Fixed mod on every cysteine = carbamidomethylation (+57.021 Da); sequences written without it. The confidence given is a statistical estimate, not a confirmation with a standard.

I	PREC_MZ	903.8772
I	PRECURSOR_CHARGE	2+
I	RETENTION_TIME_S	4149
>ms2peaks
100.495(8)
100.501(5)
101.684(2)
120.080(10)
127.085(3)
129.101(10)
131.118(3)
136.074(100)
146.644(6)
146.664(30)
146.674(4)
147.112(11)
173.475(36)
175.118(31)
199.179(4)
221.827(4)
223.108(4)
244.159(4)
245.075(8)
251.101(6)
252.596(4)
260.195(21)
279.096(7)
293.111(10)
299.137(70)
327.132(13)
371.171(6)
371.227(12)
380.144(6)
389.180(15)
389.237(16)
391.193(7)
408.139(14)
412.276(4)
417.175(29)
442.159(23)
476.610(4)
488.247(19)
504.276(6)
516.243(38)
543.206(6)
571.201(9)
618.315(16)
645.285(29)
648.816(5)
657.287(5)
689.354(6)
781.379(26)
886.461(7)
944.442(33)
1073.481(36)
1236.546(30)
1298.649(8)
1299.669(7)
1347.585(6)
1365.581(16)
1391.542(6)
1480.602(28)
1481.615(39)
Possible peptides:
1. YYDEYEYYNLTDR: near certain, 99%
Molecular formula: C83H107N17O29
Calculated monoisotopic mass: 1805.7421 Da
Precursor error: -1.2 ppm
Intensity explained: 58%
Backbone bonds with an ion: 10 of 12
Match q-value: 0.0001
Protein match: Nuclear 1-like protein (ROHU_000954, A0A498P3J8)
Neutral mass: 1805.740 Da
Ions assigned:
136.07,Imm-Y
175.12,y1+
245.08,internal DE
251.10,internal YD-CO
279.10,internal YD
293.11,internal EY
299.14,a2+
327.13,b2+
391.19,y3+
408.14,internal YDE
442.16,b3+
504.28,y4+
543.21,a4+
571.20,b4+
618.32,y5+
781.38,y6+
944.44,y7+
1073.48,y8+
1236.55,y9+
1347.59,y10-H2O+
1365.58,y10+
1480.60,y11+
1481.62,y11+ iso1

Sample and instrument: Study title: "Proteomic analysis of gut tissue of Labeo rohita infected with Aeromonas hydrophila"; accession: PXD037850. The sample was obtained from Labeo rohita. Conditions of this sample: material: intestine tissue; treatment: vehicle (PBS injection); time: 48 hours post infection. Digestion protease: trypsin. Instrument = Orbitrap Fusion; fragmentation = HCD.